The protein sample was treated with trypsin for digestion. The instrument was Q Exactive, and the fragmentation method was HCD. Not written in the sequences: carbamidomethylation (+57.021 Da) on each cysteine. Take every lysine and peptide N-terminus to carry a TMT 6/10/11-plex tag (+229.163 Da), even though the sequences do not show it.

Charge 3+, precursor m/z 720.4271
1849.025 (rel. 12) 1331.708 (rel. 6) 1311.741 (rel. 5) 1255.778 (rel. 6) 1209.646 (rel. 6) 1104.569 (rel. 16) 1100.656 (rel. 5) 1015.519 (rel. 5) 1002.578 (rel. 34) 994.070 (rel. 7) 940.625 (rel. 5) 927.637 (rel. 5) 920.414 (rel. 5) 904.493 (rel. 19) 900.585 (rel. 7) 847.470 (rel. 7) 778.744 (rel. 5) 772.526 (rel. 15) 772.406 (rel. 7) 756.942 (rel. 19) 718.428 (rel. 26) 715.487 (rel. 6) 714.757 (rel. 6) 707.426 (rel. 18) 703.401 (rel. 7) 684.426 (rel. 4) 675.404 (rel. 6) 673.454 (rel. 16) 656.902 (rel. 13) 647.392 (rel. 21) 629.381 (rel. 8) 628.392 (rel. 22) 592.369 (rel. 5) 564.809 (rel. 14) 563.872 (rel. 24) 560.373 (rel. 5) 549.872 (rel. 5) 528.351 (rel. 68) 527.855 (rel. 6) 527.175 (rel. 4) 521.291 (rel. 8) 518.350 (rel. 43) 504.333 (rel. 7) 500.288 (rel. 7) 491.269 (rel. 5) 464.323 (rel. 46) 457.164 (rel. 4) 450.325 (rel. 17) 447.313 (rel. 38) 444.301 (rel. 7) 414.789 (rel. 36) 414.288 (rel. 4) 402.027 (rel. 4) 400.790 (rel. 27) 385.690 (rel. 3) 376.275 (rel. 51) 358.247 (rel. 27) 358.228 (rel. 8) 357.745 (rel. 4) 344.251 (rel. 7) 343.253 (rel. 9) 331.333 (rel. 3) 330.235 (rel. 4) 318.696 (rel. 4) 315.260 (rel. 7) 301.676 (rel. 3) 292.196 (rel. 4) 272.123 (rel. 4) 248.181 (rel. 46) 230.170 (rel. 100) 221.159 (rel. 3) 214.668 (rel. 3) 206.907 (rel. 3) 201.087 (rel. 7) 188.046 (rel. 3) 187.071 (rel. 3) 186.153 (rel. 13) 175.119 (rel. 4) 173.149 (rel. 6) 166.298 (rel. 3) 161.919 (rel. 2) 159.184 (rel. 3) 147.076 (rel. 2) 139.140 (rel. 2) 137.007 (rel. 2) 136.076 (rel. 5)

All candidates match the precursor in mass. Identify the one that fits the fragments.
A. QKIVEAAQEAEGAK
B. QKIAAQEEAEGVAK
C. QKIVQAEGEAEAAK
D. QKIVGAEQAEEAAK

Chosen: C (QKIVQAEGEAEAAK).

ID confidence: near certain, 99%
Marked peaks: internal EG 187.071; internal AE 201.087; cleaved tag 230.170; internal AEA 272.123; a(1) 330.235; b(1) 358.228; b(2)++ 358.247; y(1) 376.275; b(3)++ 414.789; y(2) 447.313; b(4)++ 464.323; y(3) 518.350; b(5)++ 528.351; b(6)++ 563.872; b(7)++ 628.392; y(4)-H2O 629.381; y(4) 647.392; b(8)++ 656.902; prec-NH3+++ 714.757; b(2) 715.487; y(5) 718.428; b(10)++ 756.942; y(6) 847.470; y(7) 904.493; b(4) 927.637; y(8)-H2O 1015.519; y(9) 1104.569; b(7) 1255.778; y(11) 1331.708